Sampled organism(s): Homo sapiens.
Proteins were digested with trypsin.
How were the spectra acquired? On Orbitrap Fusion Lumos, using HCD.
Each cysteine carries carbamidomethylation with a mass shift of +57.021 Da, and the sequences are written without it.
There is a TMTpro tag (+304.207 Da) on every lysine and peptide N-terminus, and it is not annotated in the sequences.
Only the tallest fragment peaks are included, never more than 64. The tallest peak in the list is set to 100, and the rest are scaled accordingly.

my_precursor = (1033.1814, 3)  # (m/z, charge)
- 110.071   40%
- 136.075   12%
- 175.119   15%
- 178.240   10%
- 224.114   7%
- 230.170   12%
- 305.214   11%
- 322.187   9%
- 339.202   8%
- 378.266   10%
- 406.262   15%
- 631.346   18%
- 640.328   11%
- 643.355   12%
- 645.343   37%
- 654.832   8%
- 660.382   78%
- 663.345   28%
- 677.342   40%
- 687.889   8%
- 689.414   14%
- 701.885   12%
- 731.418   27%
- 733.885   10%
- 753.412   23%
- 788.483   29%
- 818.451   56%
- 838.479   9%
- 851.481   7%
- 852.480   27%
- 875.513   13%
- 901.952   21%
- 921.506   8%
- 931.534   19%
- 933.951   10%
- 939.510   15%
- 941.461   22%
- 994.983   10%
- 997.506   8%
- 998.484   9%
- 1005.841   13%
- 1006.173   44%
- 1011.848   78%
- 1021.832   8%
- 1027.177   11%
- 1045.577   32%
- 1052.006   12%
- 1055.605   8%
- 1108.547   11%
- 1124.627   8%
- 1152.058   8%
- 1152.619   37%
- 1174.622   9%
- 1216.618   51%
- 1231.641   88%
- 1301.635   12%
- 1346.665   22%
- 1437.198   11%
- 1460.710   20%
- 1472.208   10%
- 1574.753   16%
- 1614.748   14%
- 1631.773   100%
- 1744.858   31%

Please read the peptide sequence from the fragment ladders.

The neutral mass of the precursor (m/z 1033.1814, 3+) is 3096.522 Da.

y series, C-terminal end first, starting from the mass of water plus a proton (19.018):
y1 175.119: +156.101 = R
y2 322.187: +147.068 = F
y? 660.382: +338.195 = a gap that this step does not resolve
y? 731.418: +71.036 = A
y? 818.451: +87.033 = S
y? 931.534: +113.083 = L/I
y? 1045.577: +114.043 = N
y? 1174.622: +129.045 = E
y? 1231.641: +57.019 = G
y? 1346.665: +115.024 = D
y? 1460.710: +114.045 = N
y? 1574.753: +114.043 = N
y? 1631.773: +57.020 = G
y? 1744.858: +113.085 = L/I
Interval from the last y ion to the full peptide (MH+): 1352.67 = a gap that this step does not resolve

The b series goes from the N-terminus, and its starting value is a proton (1.007):
b1 406.262: +405.255 = T with the terminal +304.21
b3 640.328: +234.066 = maybe M(+15.99) + S; order not shown
b4 753.412: +113.084 = L/I
b5 852.480: +99.068 = V
b6 939.510: +87.030 = S
b8 1216.618: +277.108 = maybe N + Y; order not shown

Between the cleavages of b 1216.618 and y 1744.858, by the precursor mass: 137.06 = H

These steps get as far as T[234.066 Da]LVS[277.108 Da]HLGNNDGENLSA[338.195 Da]FR, leaving the gaps open. L = Leu or Ile.

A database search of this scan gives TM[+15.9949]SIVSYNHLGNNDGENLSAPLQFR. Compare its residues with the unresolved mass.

- M[+15.9949]S: calculated 234.067, observed 234.066
- YN: calculated 277.106, observed 277.108
- PLQ: calculated 338.195, observed 338.195
Whole peptide: calculated 3096.526 Da, measured 3096.522.

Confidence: 99%
Fragment assignments: 175.12 [y1+ +R], 322.19 [y2+ +F], 660.38 [y5+ +PLQ], 731.42 [y6+ +A], 818.45 [y7+ +S], 931.53 [y8+ +L], 1045.58 [y9+ +N], 1174.62 [y10+ +E], 1231.64 [y11+ +G], 1346.67 [y12+ +D], 1460.71 [y13+ +N], 1574.75 [y14+ +N], 1631.77 [y15+ +G], 1744.86 [y16+ +L], 941.46 [y17++ +H], 998.48 [y18++ +N], 406.26 [b1+ +T], 640.33 [b3+ +M[+15.9949]S], 753.41 [b4+ +I], 852.48 [b5+ +V], 939.51 [b6+ +S], 1216.62 [b8+ +YN], 677.34 [b9++ +H], 733.89 [b10++ +L], 933.95 [b14++], 643.36 [y5-NH3+], 1614.75 [y15-NH3+], 689.41 [b4-CH4SO+], 788.48 [b5-CH4SO+], 875.51 [b6-CH4SO+], 921.51 [b6-H2O+], 1152.62 [b8-CH4SO+], 378.27 [a1+], 1011.85 [prec-CH4SO+++], 1027.18 [prec-H2O+++], 339.20 [internal PLQ], 110.07 [imm H], 136.08 [imm Y], 305.21 [tag ion]